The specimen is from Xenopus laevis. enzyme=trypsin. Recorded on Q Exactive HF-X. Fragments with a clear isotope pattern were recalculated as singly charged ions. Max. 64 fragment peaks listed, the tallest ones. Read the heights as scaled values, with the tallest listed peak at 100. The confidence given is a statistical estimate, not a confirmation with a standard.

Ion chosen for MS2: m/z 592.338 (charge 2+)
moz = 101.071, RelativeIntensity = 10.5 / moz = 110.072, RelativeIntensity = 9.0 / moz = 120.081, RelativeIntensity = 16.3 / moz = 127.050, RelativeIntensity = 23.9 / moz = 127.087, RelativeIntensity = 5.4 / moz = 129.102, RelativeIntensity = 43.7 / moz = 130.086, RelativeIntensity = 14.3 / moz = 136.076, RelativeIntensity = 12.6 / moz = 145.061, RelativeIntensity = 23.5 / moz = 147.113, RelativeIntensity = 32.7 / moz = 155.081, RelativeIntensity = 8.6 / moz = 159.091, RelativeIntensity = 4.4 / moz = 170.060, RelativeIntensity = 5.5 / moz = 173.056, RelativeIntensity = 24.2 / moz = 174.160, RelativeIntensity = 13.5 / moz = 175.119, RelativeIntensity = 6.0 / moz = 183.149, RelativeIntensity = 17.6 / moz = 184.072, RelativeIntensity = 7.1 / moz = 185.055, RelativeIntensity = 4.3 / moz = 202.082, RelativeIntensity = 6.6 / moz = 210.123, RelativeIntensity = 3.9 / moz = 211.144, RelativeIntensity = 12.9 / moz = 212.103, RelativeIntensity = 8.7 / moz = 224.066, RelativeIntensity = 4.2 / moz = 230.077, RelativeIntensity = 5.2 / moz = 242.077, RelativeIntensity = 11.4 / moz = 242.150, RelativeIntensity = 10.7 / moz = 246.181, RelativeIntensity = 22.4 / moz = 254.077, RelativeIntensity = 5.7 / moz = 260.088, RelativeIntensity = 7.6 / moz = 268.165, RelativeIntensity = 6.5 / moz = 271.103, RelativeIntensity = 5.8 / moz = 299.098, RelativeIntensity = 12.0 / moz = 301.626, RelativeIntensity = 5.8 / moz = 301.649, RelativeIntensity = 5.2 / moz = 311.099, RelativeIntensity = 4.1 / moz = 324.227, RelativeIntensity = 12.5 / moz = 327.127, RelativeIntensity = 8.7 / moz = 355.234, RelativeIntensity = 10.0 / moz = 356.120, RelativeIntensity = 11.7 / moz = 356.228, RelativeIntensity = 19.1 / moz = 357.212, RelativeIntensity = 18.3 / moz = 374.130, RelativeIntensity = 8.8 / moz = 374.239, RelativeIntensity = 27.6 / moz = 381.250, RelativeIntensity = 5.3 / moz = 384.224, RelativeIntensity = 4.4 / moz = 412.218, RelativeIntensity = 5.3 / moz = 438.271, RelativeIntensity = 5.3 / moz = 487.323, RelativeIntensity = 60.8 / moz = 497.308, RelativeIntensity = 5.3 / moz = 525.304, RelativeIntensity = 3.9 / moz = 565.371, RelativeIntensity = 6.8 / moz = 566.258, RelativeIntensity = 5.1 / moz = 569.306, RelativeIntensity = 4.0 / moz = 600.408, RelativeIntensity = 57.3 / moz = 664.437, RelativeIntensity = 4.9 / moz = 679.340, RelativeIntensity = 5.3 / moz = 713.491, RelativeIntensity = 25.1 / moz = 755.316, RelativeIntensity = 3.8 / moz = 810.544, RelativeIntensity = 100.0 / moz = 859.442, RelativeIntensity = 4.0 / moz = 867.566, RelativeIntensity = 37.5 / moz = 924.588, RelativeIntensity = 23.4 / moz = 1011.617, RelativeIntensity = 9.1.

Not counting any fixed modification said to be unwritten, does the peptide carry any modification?
No reportable modification.

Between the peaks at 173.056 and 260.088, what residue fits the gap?
Measured gap 87.032 versus residue mass 87.032: a match to serine (S).

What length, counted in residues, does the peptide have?
It has 12 residues.

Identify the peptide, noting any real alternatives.
* GDSGGPLLIQVK [near certain]

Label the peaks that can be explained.
y1 (147.113), y2 (246.181), y3 (374.239), y4 (487.323), y5 (600.408), y6 (713.491), y7 (810.544), y8 (867.566), y9 (924.588), y10 (1011.617), b2 (173.056), b3 (260.088), b5 (374.130), y1-H2O (129.102), y1-NH3 (130.086), y3-H2O (356.228), y3-NH3 (357.212), y10-H2O++ (497.308), b3-H2O (242.077), b4-H2O (299.098), b5-H2O (356.120), b7-H2O (566.258), b8-H2O (679.340), a2 (145.061), int GP-CO (127.087), int GP (155.081), int PL-CO (183.149), int SGG-H2O (184.072), int SGG (202.082), int PL (211.144), int GGP (212.103), int IQ (242.150), int GPL (268.165), int PLL (324.227), int LIQ (355.234), int GPLL (381.250), int PLLIQ (565.371), int PLLIQV (664.437), immonium Q (101.071)

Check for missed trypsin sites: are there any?
Count: 0.